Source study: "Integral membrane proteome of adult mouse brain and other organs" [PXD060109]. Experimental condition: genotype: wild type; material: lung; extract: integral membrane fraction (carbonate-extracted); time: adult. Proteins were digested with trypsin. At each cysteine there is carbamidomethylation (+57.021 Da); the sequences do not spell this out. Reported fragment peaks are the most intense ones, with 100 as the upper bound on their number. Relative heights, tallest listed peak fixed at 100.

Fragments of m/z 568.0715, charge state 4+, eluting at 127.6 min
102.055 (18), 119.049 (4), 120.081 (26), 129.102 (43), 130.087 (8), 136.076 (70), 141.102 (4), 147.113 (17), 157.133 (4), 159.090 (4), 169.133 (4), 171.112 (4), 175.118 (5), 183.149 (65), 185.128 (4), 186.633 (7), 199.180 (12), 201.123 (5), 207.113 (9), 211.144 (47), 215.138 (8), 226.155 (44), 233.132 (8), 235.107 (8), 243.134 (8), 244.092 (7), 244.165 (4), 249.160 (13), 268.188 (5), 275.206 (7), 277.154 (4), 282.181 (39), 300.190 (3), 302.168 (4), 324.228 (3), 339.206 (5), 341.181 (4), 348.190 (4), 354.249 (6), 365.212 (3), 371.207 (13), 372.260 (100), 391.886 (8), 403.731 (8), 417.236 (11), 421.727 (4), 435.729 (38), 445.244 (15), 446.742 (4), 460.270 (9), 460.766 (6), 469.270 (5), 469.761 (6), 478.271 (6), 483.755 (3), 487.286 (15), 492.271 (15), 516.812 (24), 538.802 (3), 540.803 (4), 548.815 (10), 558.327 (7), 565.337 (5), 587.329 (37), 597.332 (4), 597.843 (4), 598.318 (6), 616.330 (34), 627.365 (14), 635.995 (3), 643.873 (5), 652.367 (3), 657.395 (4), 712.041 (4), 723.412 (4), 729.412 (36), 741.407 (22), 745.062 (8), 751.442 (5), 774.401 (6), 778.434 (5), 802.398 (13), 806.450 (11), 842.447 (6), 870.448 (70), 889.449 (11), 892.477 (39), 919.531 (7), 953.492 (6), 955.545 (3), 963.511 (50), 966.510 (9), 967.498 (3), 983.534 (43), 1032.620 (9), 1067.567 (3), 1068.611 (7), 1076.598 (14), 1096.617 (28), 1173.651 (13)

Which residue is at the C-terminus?
K = lysine.

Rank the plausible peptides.
M[Oxidation]LRPLNELLPLAYIEDPKK, 99%

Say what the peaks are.
y1 (147.113); y2 (275.206); y3 (372.260); y3 2+ (186.633); y4 (487.286); y5 (616.330); y6 (729.412); y6 2+ (365.212); y7 (892.477); y7 2+ (446.742); y8 (963.511); y9 (1076.598); y9 2+ (538.802); y10 (1173.651); y10 2+ (587.329); y10 3+ (391.886); y11 2+ (643.873); b5 (627.365); b6 (741.407); b6 2+ (371.207); b7 (870.448); b7 2+ (435.729); b8 (983.534); b8 2+ (492.271); b9 (1096.617); b9 2+ (548.815); b10 2+ (597.332); y1-H2O (129.102); y1-NH3 (130.087); y3-H2O (354.249); y5-H2O (598.318); b7-CH4SO (806.450); b8-CH4SO (919.531); b8-NH3 (966.510); b8-NH3 2+ (483.755); b9-CH4SO (1032.620); a2 (233.132); internal LA-CO (157.133); internal PL-CO (183.149); internal LA (185.128); internal AY-CO (207.113); internal PL (211.144); internal EL-CO (215.138); internal PK (226.155); internal AY (235.107); internal EL (243.134); internal NE (244.092); internal YI-CO (249.160); internal YI (277.154); internal PLA (282.181); internal LLP (324.228); internal DPK (341.181); internal LAY (348.190); internal PLAY (445.244); internal PLAYI (558.327); imm. E (102.055); imm. Y (136.076)

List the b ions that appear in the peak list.
b5, b6, b7, b8, b9 and b10.